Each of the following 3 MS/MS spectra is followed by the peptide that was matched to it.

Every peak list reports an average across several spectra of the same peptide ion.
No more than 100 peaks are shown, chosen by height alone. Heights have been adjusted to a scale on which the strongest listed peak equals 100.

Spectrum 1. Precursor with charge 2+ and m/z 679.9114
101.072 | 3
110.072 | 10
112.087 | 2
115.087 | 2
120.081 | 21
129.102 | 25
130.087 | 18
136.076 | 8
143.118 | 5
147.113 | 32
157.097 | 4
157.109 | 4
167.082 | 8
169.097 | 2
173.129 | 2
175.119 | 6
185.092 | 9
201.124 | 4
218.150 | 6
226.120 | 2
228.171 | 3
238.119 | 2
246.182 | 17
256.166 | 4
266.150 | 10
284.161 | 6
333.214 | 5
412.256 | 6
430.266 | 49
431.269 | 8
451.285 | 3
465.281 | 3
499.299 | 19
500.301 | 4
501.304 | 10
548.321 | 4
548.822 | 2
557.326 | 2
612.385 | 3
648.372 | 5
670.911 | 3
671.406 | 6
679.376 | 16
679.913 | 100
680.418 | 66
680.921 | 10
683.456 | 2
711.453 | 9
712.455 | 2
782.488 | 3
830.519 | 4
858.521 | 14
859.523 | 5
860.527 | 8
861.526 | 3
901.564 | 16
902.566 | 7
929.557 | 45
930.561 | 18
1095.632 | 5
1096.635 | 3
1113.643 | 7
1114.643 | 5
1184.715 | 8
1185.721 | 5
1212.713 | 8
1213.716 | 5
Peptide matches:
* RKVDLVFAPSVK: 99%
Labelled peaks:
679.91 parent++
680.42 parent++ isotope
430.27 y4+
929.56 b8+
147.11 y1+
129.10 y1-H2O+
120.08 imm(F)
499.30 b4+
130.09 y1-NH3+
930.56 b8+ isotope
246.18 y2+
901.56 a8+
858.52 b7+
501.30 y5+
680.92 parent++ 2nd isotope
266.15 internal PSV-H2O
185.09 internal PS
711.45 b6+
1212.71 b11+
167.08 internal PS-H2O
1184.72 y11-H2O+
431.27 internal LVFA
860.53 y8+
1113.64 b10+
902.57 a8+ isotope
412.26 y4-H2O+
284.16 internal PSV
1095.63 b10-H2O+
1185.72 y11-H2O+ isotope
859.52 b7+ isotope
648.37 y6+
333.21 y3+
1114.64 b10+ isotope
1213.72 b11+ isotope
548.32 b10-H2O++
830.52 a7+
157.10 internal PS-CO
500.30 b4+ isotope
670.91 parent-H2O++
1096.64 b10-H2O+ isotope
465.28 b8++
228.17 y2-H2O+
861.53 y8+ isotope
612.39 b5+
557.33 b10++
683.46 a6+
712.46 b6+ isotope
548.82 b10-H2O++ isotope
112.09 imm(R-NH3)
169.10 internal AP

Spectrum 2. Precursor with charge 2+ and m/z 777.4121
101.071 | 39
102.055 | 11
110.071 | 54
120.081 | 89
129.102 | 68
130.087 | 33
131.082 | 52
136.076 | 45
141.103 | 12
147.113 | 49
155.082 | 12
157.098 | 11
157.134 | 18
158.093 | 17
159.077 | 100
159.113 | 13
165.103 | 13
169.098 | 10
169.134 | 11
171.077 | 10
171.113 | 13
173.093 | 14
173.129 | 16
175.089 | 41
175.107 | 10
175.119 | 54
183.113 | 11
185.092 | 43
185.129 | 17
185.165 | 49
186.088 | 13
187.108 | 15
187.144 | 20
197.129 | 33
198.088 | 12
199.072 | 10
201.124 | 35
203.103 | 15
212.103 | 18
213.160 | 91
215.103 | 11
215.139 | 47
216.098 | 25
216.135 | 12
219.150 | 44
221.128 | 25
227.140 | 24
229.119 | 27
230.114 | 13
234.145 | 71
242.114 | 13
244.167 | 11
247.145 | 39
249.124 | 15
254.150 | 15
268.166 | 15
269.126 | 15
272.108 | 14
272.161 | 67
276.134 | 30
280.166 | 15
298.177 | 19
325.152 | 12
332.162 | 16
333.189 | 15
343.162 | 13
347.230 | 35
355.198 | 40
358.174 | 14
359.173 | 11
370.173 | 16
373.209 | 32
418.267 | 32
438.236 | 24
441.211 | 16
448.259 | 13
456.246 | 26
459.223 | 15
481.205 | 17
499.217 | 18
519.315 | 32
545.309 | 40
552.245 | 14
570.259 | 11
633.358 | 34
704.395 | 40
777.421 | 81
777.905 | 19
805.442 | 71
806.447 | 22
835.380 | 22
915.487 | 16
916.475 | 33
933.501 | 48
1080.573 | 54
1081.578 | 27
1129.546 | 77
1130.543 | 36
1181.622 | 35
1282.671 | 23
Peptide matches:
* SALTTFQTANTALSK: 99%
Labelled peaks:
159.08 b2+
120.08 imm(F)
777.42 parent++
805.44 y8+
234.15 y2+
129.10 y1-H2O+
272.16 b3+
1080.57 y10+
131.08 a2+
147.11 y1+
933.50 y9+
704.40 y7+
355.20 b4-H2O+
101.07 imm(Q)
347.23 y3+
1181.62 y11+
633.36 y6+
916.48 y9-NH3+
130.09 y1-NH3+
418.27 y4+
373.21 b4+
519.32 y5+
1081.58 y10+ isotope
456.25 b5-H2O+
1282.67 y12+
806.45 y8+ isotope
915.49 y9-H2O+
254.15 b3-H2O+
358.17 internal ANTA
216.14 y2-H2O+
244.17 a3+

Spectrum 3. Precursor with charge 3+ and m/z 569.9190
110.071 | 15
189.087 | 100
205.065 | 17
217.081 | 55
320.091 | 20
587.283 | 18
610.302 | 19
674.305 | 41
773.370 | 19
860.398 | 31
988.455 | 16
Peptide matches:
* SEM[Oxidation]GDLAQSVSHM[Oxidation]QR: 90%
Labelled peaks:
189.09 a2+
217.08 b2+
674.31 y5+
860.40 y7+
320.09 internal M[Oxidation]GD
773.37 y6+
610.30 y5-CH4SO+
587.28 y4+
205.07 internal M[Oxidation]G
988.46 y8+
110.07 imm(H)

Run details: Material from Escherichia coli was analysed. Method used for fragmentation: HCD.